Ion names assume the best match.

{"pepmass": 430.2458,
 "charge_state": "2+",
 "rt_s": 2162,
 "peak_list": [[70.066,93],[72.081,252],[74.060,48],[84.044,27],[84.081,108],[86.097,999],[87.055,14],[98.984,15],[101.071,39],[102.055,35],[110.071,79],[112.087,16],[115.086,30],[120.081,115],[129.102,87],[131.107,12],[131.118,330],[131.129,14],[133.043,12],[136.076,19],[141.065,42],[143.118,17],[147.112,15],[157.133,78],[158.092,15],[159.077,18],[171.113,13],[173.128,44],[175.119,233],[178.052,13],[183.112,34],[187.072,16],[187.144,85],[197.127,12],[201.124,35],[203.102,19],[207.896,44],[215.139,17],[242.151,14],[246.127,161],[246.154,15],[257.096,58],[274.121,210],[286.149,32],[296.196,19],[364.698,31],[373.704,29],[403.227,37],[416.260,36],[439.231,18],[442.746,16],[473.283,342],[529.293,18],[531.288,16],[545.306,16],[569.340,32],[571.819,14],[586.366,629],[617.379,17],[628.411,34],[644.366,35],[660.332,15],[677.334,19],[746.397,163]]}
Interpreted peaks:
ion	m/z
immonium Q-NH3	84.044
immonium L/I	86.097
immonium Q	101.071
immonium R-NH3	112.087
immonium C(cam)	133.043
internal-LG-CO	143.118
y_1-NH3	158.092
internal-LG	171.113
y_1	175.119
internal-LQ	242.151
a_2	246.127
b_2	274.121
y_2-NH3	286.149
y_6^2	373.704
y_3	416.260
y_4	473.283
y_5-NH3	569.340
y_5	586.366
y_6	746.397
Leading candidate: LC[+57.0215]LGLQR
P(correct): 99%
Precursor mass error: +2.9 ppm | Explained intensity: 59% | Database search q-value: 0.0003 | Protein match: Cytochrome bc1 complex cytochrome b subunit (RAM_11220, A0A9R0U7I0) | Protein positions: 439-445 | Measured neutral mass: 858.477 Da | Residues the ladder does not order: L5-Q6

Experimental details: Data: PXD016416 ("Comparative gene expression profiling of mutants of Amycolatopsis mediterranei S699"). Sample species: Amycolatopsis mediterranei S699. The sample: material: cells. The sample was digested using trypsin. Measured on Q Exactive.